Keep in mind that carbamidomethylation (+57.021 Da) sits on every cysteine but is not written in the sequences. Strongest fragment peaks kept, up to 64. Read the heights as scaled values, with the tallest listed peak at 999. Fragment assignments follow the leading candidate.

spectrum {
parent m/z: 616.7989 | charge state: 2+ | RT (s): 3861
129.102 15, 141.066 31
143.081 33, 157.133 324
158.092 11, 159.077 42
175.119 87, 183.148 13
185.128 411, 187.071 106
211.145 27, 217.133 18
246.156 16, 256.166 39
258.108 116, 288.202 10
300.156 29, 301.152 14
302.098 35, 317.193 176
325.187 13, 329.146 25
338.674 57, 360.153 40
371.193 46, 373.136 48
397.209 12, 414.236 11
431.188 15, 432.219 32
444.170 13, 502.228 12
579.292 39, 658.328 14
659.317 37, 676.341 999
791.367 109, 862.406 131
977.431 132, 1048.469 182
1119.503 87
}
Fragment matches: y1 +R (175.119); y2 +A (246.156); y3 +A (317.193); y4 +D (432.219); y5 +F (579.292); y6 +P (676.341); y6++ (338.674); y7 +D (791.367); y8 +A (862.406); y9 +D (977.431); y10 +A (1048.469); y11 +A (1119.503); b2 +LA (185.128); b3 +A (256.166); b4 +D (371.193); y1-NH3 (158.092); y6-H2O (658.328); y6-NH3 (659.317); a2 (157.133); AA internal (143.081); AD-CO internal (159.077); AD internal (187.071); AAD internal (258.108); DAD internal (302.098); AADA internal (329.146); DPF internal (360.153); ADAD internal (373.136); PFDAA internal (502.228)
What it could be:
1. LAADADPFDAAR - high, 99%
Calculated monoisotopic mass: 1231.5833 Da
Matched intensity: 94%
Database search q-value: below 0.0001
Protein: 2-Keto-3-deoxygluconate kinase (kdgK, Q1LDZ5)
Residues: 263-274
Protein's organism: Cupriavidus metallidurans
Precursor neutral mass: 1231.583 Da
Stretches of unproven order: none

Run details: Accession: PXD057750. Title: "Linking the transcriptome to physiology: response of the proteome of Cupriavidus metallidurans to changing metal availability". The material is from Cupriavidus metallidurans CH34. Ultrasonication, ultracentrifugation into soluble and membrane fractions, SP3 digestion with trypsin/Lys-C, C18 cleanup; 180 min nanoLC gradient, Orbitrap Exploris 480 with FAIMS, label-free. Experimental condition: medium: Tris-buffered mineral salt medium with sodium gluconate. Peptides were generated by digestion with trypsin. Setup: Orbitrap Exploris 480, HCD.